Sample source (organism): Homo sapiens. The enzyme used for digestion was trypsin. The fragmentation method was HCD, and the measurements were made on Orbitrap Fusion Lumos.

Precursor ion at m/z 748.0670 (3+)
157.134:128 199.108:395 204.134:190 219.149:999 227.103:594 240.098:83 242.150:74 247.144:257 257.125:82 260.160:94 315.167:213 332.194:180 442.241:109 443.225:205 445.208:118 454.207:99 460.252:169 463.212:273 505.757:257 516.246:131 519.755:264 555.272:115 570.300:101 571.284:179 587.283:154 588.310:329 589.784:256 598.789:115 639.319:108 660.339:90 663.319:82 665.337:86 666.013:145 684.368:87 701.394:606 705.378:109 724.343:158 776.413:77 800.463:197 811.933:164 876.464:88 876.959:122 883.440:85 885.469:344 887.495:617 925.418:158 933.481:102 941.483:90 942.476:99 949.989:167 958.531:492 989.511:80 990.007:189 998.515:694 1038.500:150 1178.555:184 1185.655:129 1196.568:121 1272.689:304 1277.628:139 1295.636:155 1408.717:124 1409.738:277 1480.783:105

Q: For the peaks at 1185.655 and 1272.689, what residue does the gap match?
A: A difference of 87.034 is observed; it matches serine (S), residue mass 87.032.

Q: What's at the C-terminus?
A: K, that is, lysine.

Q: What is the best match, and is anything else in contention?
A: VFPEFAAAHSNLASVLQQQGK (0.90)

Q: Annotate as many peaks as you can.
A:
219.149,a2
998.515,y19²⁺
887.495,y8
701.394,y6
227.103,int PE
958.531,y9
199.108,int PE-CO
885.469,y17²⁺
588.310,y5
1272.689,y12
1409.738,y13
247.144,b2
315.167,y3-NH3
443.225,y4-NH3
800.463,y7
204.134,y2
990.007,y19-NH3²⁺
332.194,y3
571.284,y5-NH3
460.252,y4
949.989,y18²⁺
811.933,y16²⁺
587.283,int PEFAAA
666.013,y19³⁺
516.246,int PEFAA
1185.655,y11
876.959,y17-NH3²⁺
445.208,int PEFA
442.241,y4-H2O
705.378,y13²⁺
1480.783,y14
941.483,y18-NH3²⁺
876.464,y17-H2O²⁺
684.368,y6-NH3
257.125,int QQ
989.511,y19-H2O²⁺
776.413,y15²⁺
242.150,int LQ